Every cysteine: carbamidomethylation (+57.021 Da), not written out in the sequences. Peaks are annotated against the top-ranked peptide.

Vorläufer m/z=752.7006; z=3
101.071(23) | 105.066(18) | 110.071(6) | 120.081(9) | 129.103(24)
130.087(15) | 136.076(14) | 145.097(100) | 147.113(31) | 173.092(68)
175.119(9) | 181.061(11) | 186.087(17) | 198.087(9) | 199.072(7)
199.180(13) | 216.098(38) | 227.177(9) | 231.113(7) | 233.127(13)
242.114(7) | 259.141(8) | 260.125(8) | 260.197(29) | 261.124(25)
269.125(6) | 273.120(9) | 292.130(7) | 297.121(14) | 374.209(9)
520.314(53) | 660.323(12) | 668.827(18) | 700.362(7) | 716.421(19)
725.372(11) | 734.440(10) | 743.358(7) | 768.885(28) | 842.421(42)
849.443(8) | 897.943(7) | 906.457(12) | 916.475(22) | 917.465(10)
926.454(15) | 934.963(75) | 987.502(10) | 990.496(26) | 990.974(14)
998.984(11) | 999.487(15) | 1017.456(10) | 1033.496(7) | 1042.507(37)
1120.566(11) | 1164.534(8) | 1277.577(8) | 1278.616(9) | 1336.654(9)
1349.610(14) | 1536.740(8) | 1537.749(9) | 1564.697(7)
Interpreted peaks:
y(1) +K: 147.11
y(2) +I: 260.20
y(4) +PY: 520.31
y(7) +NNT: 849.44
y(9) +RD: 1120.57
y(11) +TD: 1336.65
y(11)++: 668.83
y(12)++ +I: 725.37
y(13)++ +S: 768.89
y(14)++ +F: 842.42
y(15)++ +Q: 906.46
y(16)++ +G: 934.96
y(17)++ +Q: 998.98
y(18)++ +S: 1042.51
b(2) +TA: 173.09
b(3) +S: 260.13
y(1)-H2O: 129.10
y(1)-NH3: 130.09
y(11)-NH3++: 660.32
y(15)-NH3++: 897.94
y(16)-NH3++: 926.45
y(18)-H2O++: 1033.50
b(3)-H2O: 242.11
a(2): 145.10
QG internal: 186.09
SQ-H2O internal: 198.09
SQ internal: 216.10
PY-CO internal: 233.13
PY internal: 261.12
SQG internal: 273.12
PYI internal: 374.21
immonium Q: 101.07
immonium F: 120.08
immonium Y: 136.08
y(17)++ iso1: 999.49
Peptide call: TASQGQFSITDRDNNTPYIK
Confidence: 99%
Elemental formula: C96H150N28O35
Monoisotopic mass: 2255.0818 Da
Error: -0.8 ppm
Explained intensity: 72%
Cleavages seen: 13 of 19
Protein match: Periplasmic protein (VC_A0167, Q9KMZ9)
Location: 229-248
Species: Vibrio cholerae
Observed mass: 2255.080 Da

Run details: Sampled organism(s): Vibrio cholerae O1 biovar El Tor str. N16961. Recorded for this sample: strain: N16961; material: membrane fraction; fraction: gel band 10. Proteolysis was carried out with trypsin. Recorded on Orbitrap Fusion Lumos.